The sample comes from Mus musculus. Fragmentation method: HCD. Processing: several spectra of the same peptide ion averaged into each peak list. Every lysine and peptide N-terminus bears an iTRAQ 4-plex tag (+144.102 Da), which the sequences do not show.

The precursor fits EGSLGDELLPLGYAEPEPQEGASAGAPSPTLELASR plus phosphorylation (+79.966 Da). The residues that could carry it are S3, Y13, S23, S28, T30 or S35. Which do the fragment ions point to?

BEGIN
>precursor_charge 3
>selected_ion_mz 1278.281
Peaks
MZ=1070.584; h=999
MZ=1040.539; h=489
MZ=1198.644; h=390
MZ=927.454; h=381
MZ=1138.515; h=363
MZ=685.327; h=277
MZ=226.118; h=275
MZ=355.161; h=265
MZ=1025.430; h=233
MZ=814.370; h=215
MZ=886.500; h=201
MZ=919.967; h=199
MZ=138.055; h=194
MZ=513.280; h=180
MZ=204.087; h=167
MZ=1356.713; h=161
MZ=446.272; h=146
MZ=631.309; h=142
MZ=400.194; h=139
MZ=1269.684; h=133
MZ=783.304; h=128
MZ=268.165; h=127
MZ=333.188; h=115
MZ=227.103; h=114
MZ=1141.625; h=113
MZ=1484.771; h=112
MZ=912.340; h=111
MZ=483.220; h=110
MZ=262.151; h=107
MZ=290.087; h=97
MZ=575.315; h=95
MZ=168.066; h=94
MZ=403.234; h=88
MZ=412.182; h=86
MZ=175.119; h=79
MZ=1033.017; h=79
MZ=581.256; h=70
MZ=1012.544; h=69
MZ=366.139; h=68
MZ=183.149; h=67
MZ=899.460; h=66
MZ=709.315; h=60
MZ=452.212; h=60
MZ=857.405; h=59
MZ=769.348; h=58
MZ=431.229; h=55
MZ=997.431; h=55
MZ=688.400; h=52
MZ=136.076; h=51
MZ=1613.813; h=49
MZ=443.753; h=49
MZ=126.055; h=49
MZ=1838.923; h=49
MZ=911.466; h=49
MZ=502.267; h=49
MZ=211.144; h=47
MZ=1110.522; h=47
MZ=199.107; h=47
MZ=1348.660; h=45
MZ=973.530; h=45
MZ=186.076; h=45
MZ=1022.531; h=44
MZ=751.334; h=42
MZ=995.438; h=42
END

The modification must be on S3, not on Y13, to fit b6+ at 783.304, b8+ at 1025.430 and b9+ at 1138.515. With the modification on S3 there is a fit to y19++ at 919.967, b8+ at 1025.430 and b9+ at 1138.515; with it on S23 there is not. With the modification on S3 there is a fit to y10+ at 1070.584, b9+ at 1138.515 and y12+ at 1198.644; with it on S28 there is not. S3 carries the modification: EGS[Phospho]LGDELLPLGYAEPEPQEGASAGAPSPTLELASR.

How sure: 0.99
Matched peaks: 175.119 -> y1+, 262.151 -> y2+, 333.188 -> y3+, 446.272 -> y4+, 575.315 -> y5+, 688.400 -> y6+, 886.500 -> y8+, 443.753 -> y8++, 973.530 -> y9+, 1070.584 -> y10+, 1141.625 -> y11+, 1198.644 -> y12+, 1269.684 -> y13+, 1356.713 -> y14+, 1484.771 -> y16+, 1613.813 -> y17+, 1838.923 -> y19+, 919.967 -> y19++, 1033.017 -> y21++, 783.304 -> b6+, 912.340 -> b7+, 1025.430 -> b8+, 1138.515 -> b9+, 1348.660 -> b11+, 400.194 -> b3-H3PO4+, 513.280 -> b4-H3PO4+, 685.327 -> b6-H3PO4+, 814.370 -> b7-H3PO4+, 927.454 -> b8-H3PO4+, 1040.539 -> b9-H3PO4+, 997.431 -> a8+, 1110.522 -> a9+, 183.149 -> internal LP-CO, 199.107 -> internal PT, 211.144 -> internal LP, 226.118 -> internal PQ, 227.103 -> internal EP, 268.165 -> internal PLG, 355.161 -> internal EPQ, 412.182 -> internal PQEG, 431.229 -> internal PLGY, 452.212 -> internal PEPQ, 483.220 -> internal PQEGA, 502.267 -> internal PLGYA, 581.256 -> internal PEPQE, 631.309 -> internal PLGYAE, 136.076 -> imm. Y